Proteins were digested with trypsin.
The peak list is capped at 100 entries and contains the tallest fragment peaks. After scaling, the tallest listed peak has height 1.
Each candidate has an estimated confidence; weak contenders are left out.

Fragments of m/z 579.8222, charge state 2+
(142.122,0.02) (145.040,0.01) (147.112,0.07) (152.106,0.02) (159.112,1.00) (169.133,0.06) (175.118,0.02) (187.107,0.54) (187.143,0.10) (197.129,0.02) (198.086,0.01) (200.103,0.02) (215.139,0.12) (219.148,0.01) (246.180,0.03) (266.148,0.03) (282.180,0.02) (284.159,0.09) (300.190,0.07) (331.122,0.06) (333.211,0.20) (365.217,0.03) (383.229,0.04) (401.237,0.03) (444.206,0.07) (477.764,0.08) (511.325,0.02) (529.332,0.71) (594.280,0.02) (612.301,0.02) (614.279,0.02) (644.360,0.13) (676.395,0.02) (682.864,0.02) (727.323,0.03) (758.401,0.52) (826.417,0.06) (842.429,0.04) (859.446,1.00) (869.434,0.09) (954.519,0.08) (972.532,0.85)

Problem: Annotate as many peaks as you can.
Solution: y1 +K = 147.11 | y2 +V = 246.18 | y3 +S = 333.21 | y5 +PV = 529.33 | y6 +D = 644.36 | y7 +N = 758.40 | y8 +T = 859.45 | y9 +L = 972.53 | b2 +SV = 187.11 | b3 +L = 300.19 | b4 +T = 401.24 | y5-H2O = 511.33 | y9-H2O = 954.52 | y9-H2O^2+ = 477.76 | b3-H2O = 282.18 | b4-H2O = 383.23 | b6-H2O = 612.30 | a2 = 159.11 | PV-CO internal = 169.13 | LT-CO internal = 187.14 | PV internal = 197.13 | LT internal = 215.14 | PVS-H2O internal = 266.15 | PVS internal = 284.16 | TND internal = 331.12 | LTND internal = 444.21

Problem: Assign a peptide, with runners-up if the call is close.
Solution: {"SVLTNDPVSVK": "99%"}

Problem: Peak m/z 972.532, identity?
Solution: The identity of the m/z 972.532 peak is y9: the last 9 residues (LTNDPVSVK), charge 1+.

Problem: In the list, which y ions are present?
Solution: y1, y2, y3, y5, y6, y7, y8 and y9.

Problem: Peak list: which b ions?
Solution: b2, b3 and b4.